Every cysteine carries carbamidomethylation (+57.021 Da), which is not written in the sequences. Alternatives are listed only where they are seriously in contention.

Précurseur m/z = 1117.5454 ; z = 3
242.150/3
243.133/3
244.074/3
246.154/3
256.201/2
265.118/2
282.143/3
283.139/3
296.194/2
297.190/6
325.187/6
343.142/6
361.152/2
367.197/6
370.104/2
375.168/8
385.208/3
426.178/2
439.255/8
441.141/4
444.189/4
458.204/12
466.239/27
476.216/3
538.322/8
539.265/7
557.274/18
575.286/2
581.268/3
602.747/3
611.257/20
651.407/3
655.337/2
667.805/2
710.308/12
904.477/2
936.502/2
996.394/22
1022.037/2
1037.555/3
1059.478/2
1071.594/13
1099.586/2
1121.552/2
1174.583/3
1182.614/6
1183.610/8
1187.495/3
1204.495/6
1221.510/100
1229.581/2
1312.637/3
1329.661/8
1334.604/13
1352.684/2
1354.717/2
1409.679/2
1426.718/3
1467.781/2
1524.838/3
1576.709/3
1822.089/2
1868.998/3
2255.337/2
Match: TICTVPLIDVINGNTYEIIPQGGGDEDGYAR, 90%
Theoretical neutral mass: 3349.6136 Da
Mass error: +0.2 ppm
Share of listed intensity explained: 67%
Bond coverage: 11 of 30
Source protein: N-acetylgalactosaminyltransferase 7 (GALNT7, Q86SF2)
Location: 323-353
Organism: Homo sapiens
Neutral mass: 3349.614 Da
Residues the ladder does not order: T1-C3, P6-Y16, E17-I18, P20-Q21, G22-D25, G28-Y29, A30-R31
Interpreted peaks: 243.133 is internal-EI, 246.154 is y2, 265.118 is internal-TY, 283.139 is internal-PQG, 343.142 is internal-CTV-H2O, 361.152 is internal-CTV, 375.168 is b3, 439.255 is internal-PLID, 458.204 is b4-H2O, 466.239 is y4, 476.216 is b4, 538.322 is internal-PLIDV, 557.274 is b5-H2O, 575.286 is b5, 581.268 is y5, 602.747 is y12-NH3++, 611.257 is y12++, 651.407 is internal-PLIDVI, 667.805 is y13++, 710.308 is y6, 996.394 is y10, 1204.495 is y12-NH3, 1221.510 is y12, 1334.604 is y13, 1576.709 is y15

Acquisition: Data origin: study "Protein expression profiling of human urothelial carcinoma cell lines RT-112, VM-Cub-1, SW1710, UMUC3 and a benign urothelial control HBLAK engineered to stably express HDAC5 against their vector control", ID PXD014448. Organism: Homo sapiens. Sample details: strain: SW1710; material: cultured cells; genotype: HDAC5 overexpression (lentiviral); health: urothelial carcinoma; medium: DMEM GlutaMAX with 10% fetal calf serum. Peptides were generated by digestion with trypsin. Fragment spectra were generated by HCD and measured on Q Exactive.